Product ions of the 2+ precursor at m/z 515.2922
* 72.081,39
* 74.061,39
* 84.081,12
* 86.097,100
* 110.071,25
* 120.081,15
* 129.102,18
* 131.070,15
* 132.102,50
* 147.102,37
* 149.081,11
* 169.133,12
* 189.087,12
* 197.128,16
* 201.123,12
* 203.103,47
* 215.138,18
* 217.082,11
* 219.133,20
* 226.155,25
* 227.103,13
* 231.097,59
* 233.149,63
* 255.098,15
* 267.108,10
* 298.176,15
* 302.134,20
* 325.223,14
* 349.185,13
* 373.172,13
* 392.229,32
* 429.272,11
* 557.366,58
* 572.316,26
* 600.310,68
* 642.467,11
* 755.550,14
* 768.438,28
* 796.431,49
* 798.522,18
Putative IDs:
  HEGKVFISL (confidence 50%)
  TTLLPGDLLS (confidence 10%)
Measured neutral mass: 1028.570 Da
Ions assigned, assuming the first:
* 72.081,39 immonium V
* 74.061,39 ?
* 84.081,12 immonium K-NH3
* 86.097,100 immonium L/I
* 110.071,25 immonium H
* 120.081,15 immonium F
* 129.102,18 ?
* 131.070,15 ?
* 132.102,50 y1
* 147.102,37 ?
* 149.081,11 ?
* 169.133,12 ?
* 189.087,12 ?
* 197.128,16 ?
* 201.123,12 y2-H2O
* 203.103,47 ?
* 215.138,18 ?
* 217.082,11 ?
* 219.133,20 y2
* 226.155,25 ?
* 227.103,13 ?
* 231.097,59 ?
* 233.149,63 ?
* 255.098,15 ?
* 267.108,10 b2
* 298.176,15 ?
* 302.134,20 ?
* 325.223,14 ?
* 349.185,13 ?
* 373.172,13 ?
* 392.229,32 ?
* 429.272,11 ?
* 557.366,58 ?
* 572.316,26 ?
* 600.310,68 ?
* 642.467,11 ?
* 755.550,14 ?
* 768.438,28 ?
* 796.431,49 ?
* 798.522,18 ?

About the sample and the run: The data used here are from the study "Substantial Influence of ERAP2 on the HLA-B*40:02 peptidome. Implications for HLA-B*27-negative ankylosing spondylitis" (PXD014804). The biological source of the sample is Homo sapiens. Sample details: strain: HMy2.C1R transfected with HLA-B*40:02; material: B lymphoblastoid cells; extract: HLA class I-bound peptides (W6/32 immunoaffinity, acid elution). Protease digestion: not performed. The instrument in this experiment was Q Exactive; ions were fragmented by HCD.